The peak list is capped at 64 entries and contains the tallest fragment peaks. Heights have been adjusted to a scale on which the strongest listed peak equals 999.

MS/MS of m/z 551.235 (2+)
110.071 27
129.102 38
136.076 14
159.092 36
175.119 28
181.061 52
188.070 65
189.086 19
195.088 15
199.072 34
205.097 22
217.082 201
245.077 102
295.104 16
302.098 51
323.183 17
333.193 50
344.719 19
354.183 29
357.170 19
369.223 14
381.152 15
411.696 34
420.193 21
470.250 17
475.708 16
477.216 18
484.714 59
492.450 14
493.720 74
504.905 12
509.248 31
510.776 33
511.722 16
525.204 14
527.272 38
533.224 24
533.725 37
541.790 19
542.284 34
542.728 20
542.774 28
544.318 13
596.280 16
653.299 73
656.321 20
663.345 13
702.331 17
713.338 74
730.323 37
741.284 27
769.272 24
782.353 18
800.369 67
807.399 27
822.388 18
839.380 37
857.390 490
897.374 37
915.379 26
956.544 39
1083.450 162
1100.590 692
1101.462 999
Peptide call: DEGSGEGHKW (very high, 99%)
Mods: none | Calculated monoisotopic mass: 1100.4523 Da | Bond coverage: 9 of 9 | Protein: Ubiquitin carboxyl-terminal hydrolase 47 (USP47, Q96K76) | Protein positions: 1042-1051 | Residues the ladder does not order: none
Labelled peaks: 205.097 -> y1+, 333.193 -> y2+, 470.250 -> y3+, 527.272 -> y4+, 656.321 -> y5+, 713.338 -> y6+, 357.170 -> y6++, 800.369 -> y7+, 857.390 -> y8+, 493.720 -> y9++, 245.077 -> b2+, 302.098 -> b3+, 769.272 -> b8+, 897.374 -> b9+, 782.353 -> y7-H2O+, 839.380 -> y8-H2O+, 420.193 -> y8-H2O++, 484.714 -> y9-H2O++, 217.082 -> a2+, 741.284 -> a8+, 1101.462 -> precursor+, 323.183 -> int(GHK), 381.152 -> int(GEGH), 110.071 -> imm H, 159.092 -> imm W

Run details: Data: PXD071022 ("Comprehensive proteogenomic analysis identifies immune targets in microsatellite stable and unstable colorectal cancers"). The sample was taken from Homo sapiens. Experimental condition: material: primary tumor tissue (colon); clinical group: colorectal adenocarcinoma; extract: HLA class I peptides (W6/32 immunoprecipitation). Protease: none. The instrument in this experiment was Orbitrap Ascend.